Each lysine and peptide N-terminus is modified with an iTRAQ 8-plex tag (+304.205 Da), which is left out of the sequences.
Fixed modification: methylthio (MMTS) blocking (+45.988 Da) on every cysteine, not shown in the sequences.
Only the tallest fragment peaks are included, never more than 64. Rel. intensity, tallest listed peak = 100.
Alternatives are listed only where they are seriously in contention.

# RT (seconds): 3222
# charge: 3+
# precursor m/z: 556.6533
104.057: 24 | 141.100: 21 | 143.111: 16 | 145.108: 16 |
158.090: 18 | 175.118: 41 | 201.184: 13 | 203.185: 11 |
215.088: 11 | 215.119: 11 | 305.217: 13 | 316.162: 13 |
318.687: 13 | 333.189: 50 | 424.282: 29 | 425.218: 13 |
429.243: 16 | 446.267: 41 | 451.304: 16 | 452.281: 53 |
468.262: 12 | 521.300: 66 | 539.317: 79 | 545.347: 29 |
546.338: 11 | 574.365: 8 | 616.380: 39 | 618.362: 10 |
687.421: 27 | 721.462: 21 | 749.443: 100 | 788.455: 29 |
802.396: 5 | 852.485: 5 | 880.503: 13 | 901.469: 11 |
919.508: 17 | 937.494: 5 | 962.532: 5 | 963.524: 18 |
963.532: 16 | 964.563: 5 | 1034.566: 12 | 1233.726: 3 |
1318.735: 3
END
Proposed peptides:
1. FSPLMTAAVLGTR, almost certain
Mods: only the fixed ones | Formula: C68[13C]7H126N19[15N]O20S | Calculated mass: 1666.9383 Da | Matched intensity: 73% | Backbone bonds with an ion: 10 of 12 | Source protein: Pyridoxal-dependent decarboxylase domain-containing protein 1 (PDXDC1, Q6P996) | Protein positions: 459-471 | Measured neutral mass: 1666.938 Da | Residues the ladder does not order: P3-L4, G11-T12
Marked peaks:
175.118: y1
333.189: y3
446.267: y4
545.347: y5
616.380: y6
687.421: y7
788.455: y8
919.508: y9
452.281: b1
539.317: b2
749.443: b4
880.503: b5
158.090: y1-NH3
316.162: y3-NH3
429.243: y4-NH3
521.300: b2-H2O
618.362: b3-H2O
963.524: b6-H2O
1034.566: b7-H2O
424.282: a1
721.462: a4

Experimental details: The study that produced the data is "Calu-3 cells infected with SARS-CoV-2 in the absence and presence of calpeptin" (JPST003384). Organism(s): Homo sapiens. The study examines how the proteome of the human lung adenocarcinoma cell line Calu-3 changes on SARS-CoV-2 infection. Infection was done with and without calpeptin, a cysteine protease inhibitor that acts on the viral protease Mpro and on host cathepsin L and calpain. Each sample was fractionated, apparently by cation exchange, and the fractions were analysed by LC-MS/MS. Recorded for this sample: strain: Calu-3; material: cells. Protease: trypsin. Instrument: TripleTOF 5600.